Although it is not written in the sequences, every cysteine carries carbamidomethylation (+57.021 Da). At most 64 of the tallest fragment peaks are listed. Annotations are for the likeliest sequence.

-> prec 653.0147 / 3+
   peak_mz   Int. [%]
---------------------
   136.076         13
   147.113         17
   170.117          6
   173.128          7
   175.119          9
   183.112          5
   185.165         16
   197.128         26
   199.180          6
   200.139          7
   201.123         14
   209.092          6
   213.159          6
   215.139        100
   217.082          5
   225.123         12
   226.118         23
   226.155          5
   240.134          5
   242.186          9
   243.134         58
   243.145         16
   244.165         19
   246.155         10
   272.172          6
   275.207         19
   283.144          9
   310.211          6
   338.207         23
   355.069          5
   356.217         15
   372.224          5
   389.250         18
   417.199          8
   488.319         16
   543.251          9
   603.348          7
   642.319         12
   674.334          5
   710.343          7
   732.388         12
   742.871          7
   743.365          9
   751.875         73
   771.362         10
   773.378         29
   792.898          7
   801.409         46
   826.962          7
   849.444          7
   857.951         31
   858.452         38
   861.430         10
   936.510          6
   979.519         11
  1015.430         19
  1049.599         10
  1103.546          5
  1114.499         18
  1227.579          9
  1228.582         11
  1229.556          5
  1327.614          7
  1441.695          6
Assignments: 147.113: y1 +K; 275.207: y2 +K; 389.250: y3 +N; 488.319: y4 +V; 603.348: y5 +D; 732.388: y6 +E; 861.430: y7 +E; 751.875: y13^2; 801.409: y14^2 +V; 857.951: y15^2 +L; 243.134: b2 +EL; 356.217: b3 +L; 372.224: y3-NH3; 742.871: y13-H2O^2; 743.365: y13-NH3^2; 792.898: y14-NH3^2; 849.444: y15-NH3^2; 225.123: b2-H2O; 338.207: b3-H2O; 979.519: b9-H2O; 215.139: a2; 185.165: LV-CO internal; 213.159: LV internal; 243.145: NK internal; 858.452: y15^2 13C
Shortlist:
  ELLVGVRDDVEEDVNKK	almost certain
Modified residues: none | Formula: C83H141N23O31 | Mass error: +3.0 ppm | Matched intensity: 60% | Protein's organism: Roseburia intestinalis | Order not shown by the fragments: E1-L2, G5-V10

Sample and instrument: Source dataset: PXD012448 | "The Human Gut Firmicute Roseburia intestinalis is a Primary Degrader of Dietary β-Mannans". Sample source (organism): Roseburia intestinalis L1-82. The sample: strain: L1-82; genome: PRJNA30005; medium: YCFA with 0.5% glucose; time: mid-exponential phase. Cleavage enzyme: trypsin. Run on Q Exactive, fragmented with HCD.